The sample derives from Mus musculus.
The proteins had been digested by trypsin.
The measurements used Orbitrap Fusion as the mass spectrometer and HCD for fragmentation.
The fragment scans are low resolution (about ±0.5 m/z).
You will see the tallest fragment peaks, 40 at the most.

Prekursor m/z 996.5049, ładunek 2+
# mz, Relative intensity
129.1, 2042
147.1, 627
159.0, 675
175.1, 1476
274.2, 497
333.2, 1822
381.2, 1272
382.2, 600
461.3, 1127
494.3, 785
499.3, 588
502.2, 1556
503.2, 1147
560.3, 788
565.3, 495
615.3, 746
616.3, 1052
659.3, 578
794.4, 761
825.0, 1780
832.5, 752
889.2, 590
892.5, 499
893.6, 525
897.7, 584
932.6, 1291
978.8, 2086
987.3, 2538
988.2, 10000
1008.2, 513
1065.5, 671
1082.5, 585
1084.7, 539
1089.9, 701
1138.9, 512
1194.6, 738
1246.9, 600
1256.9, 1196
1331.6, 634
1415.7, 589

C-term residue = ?
It is lysine (K).

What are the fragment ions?
* 129.1 = y1-H2O
* 147.1 = y1
* 159.0 = Imm-W
* 333.2 = y2
* 461.3 = y3
* 560.3 = y4
* 659.3 = y5
* 832.5 = y14^2+
* 889.2 = y15^2+
* 893.6 = y7
* 932.6 = y16^2+
* 987.3 = prec-H2O^2+
* 1065.5 = y9
* 1082.5 = b10-NH3
* 1194.6 = y10
* 1331.6 = y11
* 1415.7 = b13-NH3

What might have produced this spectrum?
QSIGQFHEGDAYVVKWK (confidence 0.99)

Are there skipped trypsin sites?
The count is 1, after K15.